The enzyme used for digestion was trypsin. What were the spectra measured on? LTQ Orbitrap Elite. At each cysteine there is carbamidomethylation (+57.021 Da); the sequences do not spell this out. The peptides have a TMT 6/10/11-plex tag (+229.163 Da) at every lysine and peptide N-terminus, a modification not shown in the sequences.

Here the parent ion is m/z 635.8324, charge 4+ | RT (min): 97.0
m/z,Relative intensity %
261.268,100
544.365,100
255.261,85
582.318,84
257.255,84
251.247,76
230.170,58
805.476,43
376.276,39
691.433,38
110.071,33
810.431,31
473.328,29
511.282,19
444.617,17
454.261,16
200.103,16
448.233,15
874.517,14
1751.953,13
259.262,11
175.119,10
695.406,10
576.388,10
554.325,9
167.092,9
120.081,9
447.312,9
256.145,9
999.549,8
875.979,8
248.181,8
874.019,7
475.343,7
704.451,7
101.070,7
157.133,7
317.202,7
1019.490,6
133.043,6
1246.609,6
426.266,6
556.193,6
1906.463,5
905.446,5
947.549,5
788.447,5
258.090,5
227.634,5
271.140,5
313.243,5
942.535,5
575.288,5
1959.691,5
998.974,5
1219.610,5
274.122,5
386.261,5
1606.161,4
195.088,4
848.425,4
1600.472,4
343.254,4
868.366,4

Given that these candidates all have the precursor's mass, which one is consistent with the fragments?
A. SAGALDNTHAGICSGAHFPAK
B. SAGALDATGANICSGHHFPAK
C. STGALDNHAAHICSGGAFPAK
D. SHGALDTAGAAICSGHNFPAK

The answer is D, SHGALDTAGAAICSGHNFPAK.

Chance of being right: 99%
Peaks accounted for: 544.37 = y3; 582.32 = b4; 230.17 = cleaved tag; 805.48 = y5; 376.28 = y1; 691.43 = y4; 110.07 = imm. H; 810.43 = b6; 511.28 = b3; 454.26 = b2; 200.10 = int. AGA; 695.41 = b5; 554.33 = a4; 167.09 = int. HG-CO; 120.08 = imm. F; 447.31 = y2; 256.15 = b3^2+; 999.55 = y7; 317.20 = b1; 133.04 = imm. C(cam); 1246.61 = y9; 426.27 = a2; 788.45 = y5-NH3; 227.63 = b2^2+; 271.14 = int. AGAA; 942.54 = y6; 998.97 = b18^2+; 274.12 = int. IC; 195.09 = int. HG
Likely interfering peptide: KTSLNGTLADCIR (3+), giving 175.12 = y1; 448.23 = y3; 848.43 = y7; 905.45 = y8; 1019.49 = y9; 1219.61 = y11